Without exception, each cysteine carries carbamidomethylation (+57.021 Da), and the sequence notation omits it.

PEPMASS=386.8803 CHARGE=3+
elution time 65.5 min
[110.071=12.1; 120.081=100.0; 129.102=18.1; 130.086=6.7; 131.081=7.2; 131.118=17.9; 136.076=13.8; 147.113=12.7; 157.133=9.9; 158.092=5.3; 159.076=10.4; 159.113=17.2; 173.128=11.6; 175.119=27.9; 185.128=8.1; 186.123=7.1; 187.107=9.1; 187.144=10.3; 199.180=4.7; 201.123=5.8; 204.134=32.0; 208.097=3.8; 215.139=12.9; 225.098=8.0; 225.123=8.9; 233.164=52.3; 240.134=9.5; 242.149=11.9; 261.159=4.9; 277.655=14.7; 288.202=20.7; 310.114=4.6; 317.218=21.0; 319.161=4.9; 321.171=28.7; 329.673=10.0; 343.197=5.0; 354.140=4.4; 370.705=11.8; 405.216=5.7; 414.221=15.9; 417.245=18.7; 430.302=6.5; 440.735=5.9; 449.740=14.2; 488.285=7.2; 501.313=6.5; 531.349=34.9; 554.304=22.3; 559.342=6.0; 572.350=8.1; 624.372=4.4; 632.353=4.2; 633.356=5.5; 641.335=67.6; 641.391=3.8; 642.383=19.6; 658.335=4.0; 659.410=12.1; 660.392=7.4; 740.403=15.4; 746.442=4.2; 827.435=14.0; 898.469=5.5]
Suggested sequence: FIASVSHELR, probability 0.99
Modified residues: none
Calculated monoisotopic mass: 1157.6193 Da
Precursor mass error: -0.2 ppm
Intensity explained: 59%
Residues the ladder does not order: F1-I2
Marked peaks:
120.08 → immonium F
641.34 → y5
233.16 → a2
321.17 → y5^2
175.12 → y1
554.30 → y4
288.20 → y2
417.25 → y3
159.11 → SV-28 internal
414.22 → y7^2
740.40 → y6
277.66 → y4^2
449.74 → y8^2
827.44 → y7
110.07 → immonium H
370.71 → y6^2
159.08 → AS internal
157.13 → IA-28 internal
187.11 → SV internal
185.13 → IA internal
225.10 → SH internal
131.08 → AS-28 internal
440.74 → y8-18^2
405.22 → y7-18^2
898.47 → y8
158.09 → y1-17
261.16 → b2
354.14 → SHE internal

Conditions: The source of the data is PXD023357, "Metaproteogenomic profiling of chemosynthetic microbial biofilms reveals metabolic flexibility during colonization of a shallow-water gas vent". Sample details: organism: microbial mat metagenome (Epsilon- and Gammaproteobacteria); material: filamentous microbial biofilm; setting: shallow-water marine gas vent, about 3 m depth; extract: total protein, Laemmli buffer and urea, in-gel trypsin digest; method: label-free nanoLC-MS/MS, C18, Q Exactive HF, data-dependent acquisition. Protein digestion was performed with trypsin.